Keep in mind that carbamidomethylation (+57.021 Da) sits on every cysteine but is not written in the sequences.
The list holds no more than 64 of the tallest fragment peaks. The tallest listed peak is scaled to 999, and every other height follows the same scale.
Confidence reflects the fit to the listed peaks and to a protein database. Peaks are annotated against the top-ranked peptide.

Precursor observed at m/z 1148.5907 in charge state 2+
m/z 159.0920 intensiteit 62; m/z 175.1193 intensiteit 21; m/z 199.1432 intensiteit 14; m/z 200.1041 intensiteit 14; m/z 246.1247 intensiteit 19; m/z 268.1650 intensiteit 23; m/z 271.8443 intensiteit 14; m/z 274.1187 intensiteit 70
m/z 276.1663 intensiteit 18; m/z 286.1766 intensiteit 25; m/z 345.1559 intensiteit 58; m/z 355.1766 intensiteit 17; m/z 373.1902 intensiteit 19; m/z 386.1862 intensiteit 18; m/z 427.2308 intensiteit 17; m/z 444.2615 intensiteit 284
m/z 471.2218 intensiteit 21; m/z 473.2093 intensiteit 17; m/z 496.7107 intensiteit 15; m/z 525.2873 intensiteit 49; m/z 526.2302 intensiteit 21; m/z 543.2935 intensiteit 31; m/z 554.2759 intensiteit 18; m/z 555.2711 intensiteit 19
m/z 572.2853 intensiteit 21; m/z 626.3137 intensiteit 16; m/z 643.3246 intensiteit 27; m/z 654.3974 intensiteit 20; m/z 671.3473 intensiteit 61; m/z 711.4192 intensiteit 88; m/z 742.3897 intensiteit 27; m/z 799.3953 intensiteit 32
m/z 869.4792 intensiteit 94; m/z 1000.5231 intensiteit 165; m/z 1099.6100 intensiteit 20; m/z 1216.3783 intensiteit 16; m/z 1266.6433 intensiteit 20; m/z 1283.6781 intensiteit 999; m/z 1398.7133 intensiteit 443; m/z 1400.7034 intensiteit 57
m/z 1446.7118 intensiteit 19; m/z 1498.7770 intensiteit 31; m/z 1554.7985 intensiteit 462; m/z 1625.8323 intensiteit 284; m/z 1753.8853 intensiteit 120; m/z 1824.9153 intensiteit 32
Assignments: imm W at 159.09 | y1 at 175.12 | b2 at 199.14 | int. AQ at 200.10 | int. SW-CO at 246.12 | b3-H2O at 268.17 | int. SW at 274.12 | y2 at 276.17 | b3 at 286.18 | int. SWA at 345.16 | int. VSW-H2O at 355.18 | int. VSW at 373.19 | y4-NH3 at 427.23 | y4 at 444.26 | b5-H2O at 525.29 | b5 at 543.29 | y6 at 654.40 | b6 at 671.35 | y7 at 711.42 | b7 at 742.39 | b8 at 799.40 | y9 at 869.48 | y10 at 1000.52 | y11 at 1099.61 | y13-NH3 at 1266.64 | y13 at 1283.68 | y14 at 1398.71 | y16 at 1554.80 | y17 at 1625.83 | y18 at 1753.89 | y19 at 1824.92
First choice: VVSWAQAGVDPSVMGTGPIPATR 0.99
PTMs: none
Mass error: -0.6 ppm
Matched intensity: 92%
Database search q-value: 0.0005
Neutral mass: 2295.167 Da
Order not shown by the fragments: P11-S12, G15-T16, P18-I19, P20-A21

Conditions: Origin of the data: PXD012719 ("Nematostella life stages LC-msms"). The sample comes from Nematostella vectensis. Protein digestion was performed with trypsin. Instrument | Q Exactive. Fragment peaks have been charge-reduced to 1+ wherever their charge could be determined.